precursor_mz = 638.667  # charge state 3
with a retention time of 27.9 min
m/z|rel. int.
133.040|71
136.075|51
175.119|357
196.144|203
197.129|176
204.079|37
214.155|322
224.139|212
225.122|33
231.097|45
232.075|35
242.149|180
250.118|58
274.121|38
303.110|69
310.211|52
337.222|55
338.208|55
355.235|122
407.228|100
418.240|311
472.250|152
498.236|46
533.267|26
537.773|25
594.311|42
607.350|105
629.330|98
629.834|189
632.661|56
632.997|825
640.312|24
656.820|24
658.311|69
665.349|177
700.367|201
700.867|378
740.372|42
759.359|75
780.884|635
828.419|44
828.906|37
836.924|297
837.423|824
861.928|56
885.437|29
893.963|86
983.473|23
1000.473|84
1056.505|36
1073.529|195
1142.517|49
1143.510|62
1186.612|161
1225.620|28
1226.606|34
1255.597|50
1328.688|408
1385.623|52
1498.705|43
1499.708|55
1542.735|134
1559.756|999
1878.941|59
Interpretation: QLIC(+57.02)AAAIGTRPEDKDR [99%]
Modified residues: carbamidomethylation on C4
Explained intensity: 57%
Bond coverage: 11 of 16
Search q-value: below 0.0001
Protein match: Inosine-5'-monophosphate dehydrogenase (SMACR_02848, A0A8S8ZTT4)
Position in protein: 252-268
Taxon: Sordaria macrospora
Order not fixed by the main ion series: Q1-L2, G9-R11, P12-E13, K15-D16
Fragment ions:
  1559.756 y14
  632.997 precursor-NH3^3
  1328.688 y12
  175.119 y1
  214.155 a2
  418.240 y3
  836.924 y15^2
  224.139 b2-H2O
  700.367 y13^2
  1073.529 y9
  242.149 b2
  1186.612 y10
  1542.735 y14-NH3
  355.235 b3
  629.330 y11^2
  759.359 y6
  303.110 internal-C(+57.02)AA
  632.661 precursor-H2O^3
  861.928 b16-NH3^2
  337.222 b3-H2O
  338.208 b3-NH3
  498.236 b4-NH3
  740.372 b14-NH3^2
  274.121 internal-IC(+57.02)
  204.079 internal-C(+57.02)A-CO
  1056.505 y9-NH3
  232.075 internal-C(+57.02)A
  225.122 b2-NH3
  533.267 y4
  640.312 b6-NH3
Another precursor seems to contribute: NYDNLADPEAR, 2+, precursor 639.29. Ions: y4 472.250, y6 658.311, y8 885.437, y9 1000.473

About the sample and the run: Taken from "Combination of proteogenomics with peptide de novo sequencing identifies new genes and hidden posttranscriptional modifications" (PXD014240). Sample organism: Sordaria macrospora. Sample conditions: strain: R19027 (wild type); genotype: wild type; genome: PRJNA391581; material: mycelium; time: 7 days; medium: BMM liquid medium; method: trypsin digestion, pH 8. Proteins were proteolysed with trypsin.